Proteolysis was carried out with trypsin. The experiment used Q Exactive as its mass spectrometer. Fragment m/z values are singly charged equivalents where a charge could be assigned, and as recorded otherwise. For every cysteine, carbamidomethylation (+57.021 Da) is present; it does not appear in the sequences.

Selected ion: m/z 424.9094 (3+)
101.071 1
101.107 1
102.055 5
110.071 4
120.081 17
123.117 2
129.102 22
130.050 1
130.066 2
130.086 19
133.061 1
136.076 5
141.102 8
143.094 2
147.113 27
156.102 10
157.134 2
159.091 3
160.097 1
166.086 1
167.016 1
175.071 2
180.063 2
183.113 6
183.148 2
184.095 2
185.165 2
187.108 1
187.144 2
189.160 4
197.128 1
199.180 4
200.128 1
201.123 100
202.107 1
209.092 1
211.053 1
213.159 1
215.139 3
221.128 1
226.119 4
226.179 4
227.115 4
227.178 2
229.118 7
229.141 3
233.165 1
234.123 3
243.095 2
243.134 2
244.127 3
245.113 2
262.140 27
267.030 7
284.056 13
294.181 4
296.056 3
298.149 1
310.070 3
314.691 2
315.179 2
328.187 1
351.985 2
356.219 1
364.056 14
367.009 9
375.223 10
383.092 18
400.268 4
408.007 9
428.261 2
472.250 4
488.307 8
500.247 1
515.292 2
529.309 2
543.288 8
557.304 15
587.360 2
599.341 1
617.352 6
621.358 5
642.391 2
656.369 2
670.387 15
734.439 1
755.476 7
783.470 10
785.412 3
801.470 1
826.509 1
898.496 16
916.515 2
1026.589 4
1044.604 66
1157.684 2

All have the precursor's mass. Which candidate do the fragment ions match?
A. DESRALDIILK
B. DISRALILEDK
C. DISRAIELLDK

Chosen: C (DISRAIELLDK). The counts of b and y ions that match are 3 for A, 10 for B and 14 for C.

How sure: 99%
Fragment assignments: 101.11 is immonium K; 102.06 is immonium E; 129.10 is y1-H2O; 130.09 is y1-NH3; 147.11 is y1; 201.12 is a2; 215.14 is IE-CO internal; 229.12 is b2; 243.13 is IE internal; 244.13 is y2-H2O; 245.11 is y2-NH3; 262.14 is y2; 315.18 is SRA internal; 356.22 is IEL internal; 375.22 is y3; 428.26 is ISRA internal; 472.25 is b4; 488.31 is y4; 515.29 is a5; 543.29 is b5; 599.34 is y5-H2O; 617.35 is y5; 656.37 is b6; 785.41 is b7; 801.47 is y7; 898.50 is b8; 1026.59 is y9-H2O; 1044.60 is y9; 1157.68 is y10